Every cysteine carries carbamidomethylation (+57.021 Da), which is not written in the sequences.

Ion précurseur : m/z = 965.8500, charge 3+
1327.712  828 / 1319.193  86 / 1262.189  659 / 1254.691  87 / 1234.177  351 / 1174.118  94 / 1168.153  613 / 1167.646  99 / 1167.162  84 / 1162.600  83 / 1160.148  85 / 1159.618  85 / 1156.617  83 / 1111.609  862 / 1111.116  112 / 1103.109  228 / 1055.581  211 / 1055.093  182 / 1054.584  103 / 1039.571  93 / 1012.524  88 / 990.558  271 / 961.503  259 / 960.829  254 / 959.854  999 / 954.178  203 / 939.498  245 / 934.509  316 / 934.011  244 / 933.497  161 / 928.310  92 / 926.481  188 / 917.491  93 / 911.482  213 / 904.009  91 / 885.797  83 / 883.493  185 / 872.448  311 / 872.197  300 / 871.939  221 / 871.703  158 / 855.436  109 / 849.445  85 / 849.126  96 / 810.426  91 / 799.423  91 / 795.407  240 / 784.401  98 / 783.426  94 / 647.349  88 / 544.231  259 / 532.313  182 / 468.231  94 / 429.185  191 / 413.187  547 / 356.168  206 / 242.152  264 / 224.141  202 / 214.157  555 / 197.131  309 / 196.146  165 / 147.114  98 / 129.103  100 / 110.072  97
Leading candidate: QLMGMINQLTSLREQLLAAHDEQKK
Conf.: 99%
Mods: none | Formula: C123H211N37O39S2 | Calculated monoisotopic mass: 2894.5106 Da | Error: +6.1 ppm | Explained intensity: 66% | Bonds covered: 17 of 24 | From protein: Transcription factor SOX-5 (SOX5, P35711) | Position in protein: 201-225 | Residues the ladder does not order: Q1-L2, G4-M5, S11-L12, R13-Q15, E22-K24
Annotated peaks:
959.854: parent-18(3+)
1111.609: y19(2+)
1327.712: y23(2+)
1262.189: y22(2+)
1168.153: y20(2+)
214.157: a2
413.187: b4-17
934.509: y16(2+) isotope
872.448: b15(2+)
990.558: y17(2+)
242.152: b2
544.231: b5-17
934.011: y16(2+)
1103.109: y19-17(2+)
356.168: b3-17
224.141: b2-18
926.481: y8
883.493: y15(2+)
1055.093: y18(2+) isotope
532.313: y4
855.436: y7
1054.584: y18(2+)
129.103: y1-18
147.114: y1
784.401: y6
110.072: imm H
1174.118: b21-17(2+)
783.426: y13(2+)
1039.571: y9
799.423: b14-18(2+)
647.349: y5
1012.524: b9-17
1319.193: y23-17(2+)
1159.618: y20-17(2+)

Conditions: The biological source of the sample is Homo sapiens. Digest: trypsin. MS/MS fragmentation: HCD.